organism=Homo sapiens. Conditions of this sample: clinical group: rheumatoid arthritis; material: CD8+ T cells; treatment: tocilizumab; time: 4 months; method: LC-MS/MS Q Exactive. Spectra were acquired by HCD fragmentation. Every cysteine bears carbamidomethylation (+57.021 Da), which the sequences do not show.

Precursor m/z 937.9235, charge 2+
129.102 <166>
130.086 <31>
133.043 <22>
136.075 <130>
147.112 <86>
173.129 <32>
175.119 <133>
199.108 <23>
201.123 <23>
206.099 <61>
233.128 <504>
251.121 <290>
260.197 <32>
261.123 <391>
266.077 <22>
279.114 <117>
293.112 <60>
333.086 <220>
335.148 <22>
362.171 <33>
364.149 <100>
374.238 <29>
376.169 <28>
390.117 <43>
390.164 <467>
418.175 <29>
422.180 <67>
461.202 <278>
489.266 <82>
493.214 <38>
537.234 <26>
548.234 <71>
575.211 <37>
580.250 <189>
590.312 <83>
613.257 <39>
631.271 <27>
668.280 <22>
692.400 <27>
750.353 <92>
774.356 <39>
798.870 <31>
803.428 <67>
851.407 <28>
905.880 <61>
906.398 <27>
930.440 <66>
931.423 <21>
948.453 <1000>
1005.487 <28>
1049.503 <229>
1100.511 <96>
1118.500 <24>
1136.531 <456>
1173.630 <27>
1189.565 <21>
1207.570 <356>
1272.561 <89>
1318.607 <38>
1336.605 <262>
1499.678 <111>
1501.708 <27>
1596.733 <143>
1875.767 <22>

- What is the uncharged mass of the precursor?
  The expression (m/z − 1.00728) × 2 evaluates to 1873.832 Da.

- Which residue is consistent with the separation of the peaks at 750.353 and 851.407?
  Difference 101.054, in line with threonine (T) (residue mass 101.048).

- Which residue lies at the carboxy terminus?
  Arginine, R.

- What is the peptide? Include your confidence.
  MFPYEASTPTGISASCR 99%

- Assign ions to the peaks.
  imm(C(cam)) at 133.043 | imm(Y) at 136.075 | int(IS-CO) at 173.129 | y1 at 175.119 | int(TP) at 199.108 | int(IS) at 201.123 | int(PY-CO) at 233.128 | a2 at 251.121 | int(PY) at 261.123 | b2 at 279.114 | int(YE) at 293.112 | y2 at 335.148 | int(YEA) at 364.149 | b3 at 376.169 | int(PYE) at 390.164 | y3 at 422.180 | int(PYEA) at 461.202 | y4 at 493.214 | int(FPYE) at 537.234 | int(PYEAS) at 548.234 | y5 at 580.250 | b5 at 668.280 | y7 at 750.353 | y15²⁺ at 798.870 | y8 at 851.407 | y9-H2O at 930.440 | y9-NH3 at 931.423 | y9 at 948.453 | y10 at 1049.503 | y11 at 1136.531 | y12-H2O at 1189.565 | y12 at 1207.570 | y13-H2O at 1318.607 | y13 at 1336.605 | y14 at 1499.678 | y15 at 1596.733

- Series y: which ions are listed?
  y1, y2, y3, y4, y5, y7, y8, y9, y10, y11, y12, y13, y14 and y15.

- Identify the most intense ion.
  The peak at m/z 948.453 comes from y9, that is, the last 9 residues (PTGISASCR), charge 1+.

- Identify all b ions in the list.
  b2, b3 and b5.